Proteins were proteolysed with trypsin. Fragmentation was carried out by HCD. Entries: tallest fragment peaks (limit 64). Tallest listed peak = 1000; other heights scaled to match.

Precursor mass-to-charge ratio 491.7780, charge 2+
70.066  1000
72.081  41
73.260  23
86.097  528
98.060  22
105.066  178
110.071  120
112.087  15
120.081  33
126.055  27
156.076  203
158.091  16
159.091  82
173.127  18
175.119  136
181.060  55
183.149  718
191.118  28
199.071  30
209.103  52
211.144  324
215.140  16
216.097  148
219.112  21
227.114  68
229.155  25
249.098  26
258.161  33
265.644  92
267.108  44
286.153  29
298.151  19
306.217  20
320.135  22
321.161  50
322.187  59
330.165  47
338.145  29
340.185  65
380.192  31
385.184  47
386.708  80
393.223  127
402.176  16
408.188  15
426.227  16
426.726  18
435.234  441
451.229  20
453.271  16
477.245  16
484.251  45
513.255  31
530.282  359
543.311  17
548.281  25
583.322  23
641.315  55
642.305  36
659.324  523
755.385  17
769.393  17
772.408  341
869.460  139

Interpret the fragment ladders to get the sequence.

Precursor neutral mass is 981.541 Da (m/z 491.7780, charge state 2+).

y series, read from the C-terminus, beginning at water plus a proton (19.018):
y1 175.119: +156.101 = R
y2 322.187: +147.068 = F
y3 393.223: +71.036 = A
y4 530.282: +137.059 = H
y5 659.324: +129.042 = E
y6 772.408: +113.084 = L/I
y7 869.460: +97.052 = P
Last y ion to whole peptide (MH+): 113.09 = L/I

Take a proton (1.007) as the start and read the b series from the N-terminus:
b2 211.144: +210.137 = a gap that fits L/I + P (order open)
b4 453.271: +242.127 = a gap that fits E + L/I, or K + N (order open)

The peptide that matches is LPIEHAFR, with a calculated mass of 981.540 Da. Caveat: nothing in these steps tells L from I.

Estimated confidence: 99%
Assignments: 175.119: y1, 322.187: y2, 393.223: y3, 530.282: y4, 265.644: y4²⁺, 659.324: y5, 330.165: y5²⁺, 772.408: y6, 386.708: y6²⁺, 869.460: y7, 435.234: y7²⁺, 211.144: b2, 453.271: b4, 158.091: y1-NH3, 513.255: y4-NH3, 641.315: y5-H2O, 321.161: y5-H2O²⁺, 755.385: y6-NH3, 426.227: y7-H2O²⁺, 306.217: b3-H2O, 183.149: a2, 191.118: int(AF-CO), 209.103: int(HA), 219.112: int(AF), 249.098: int(EH-H2O), 267.108: int(EH), 320.135: int(EHA-H2O), 338.145: int(EHA), 340.185: int(PIE), 380.192: int(IEH), 451.229: int(IEHA), 477.245: int(PIEH), 548.281: int(PIEHA), 70.066: imm. P, 86.097: imm. L/I, 110.071: imm. H, 112.087: imm. R-NH3, 120.081: imm. F, 426.726: y7-H2O²⁺ M+1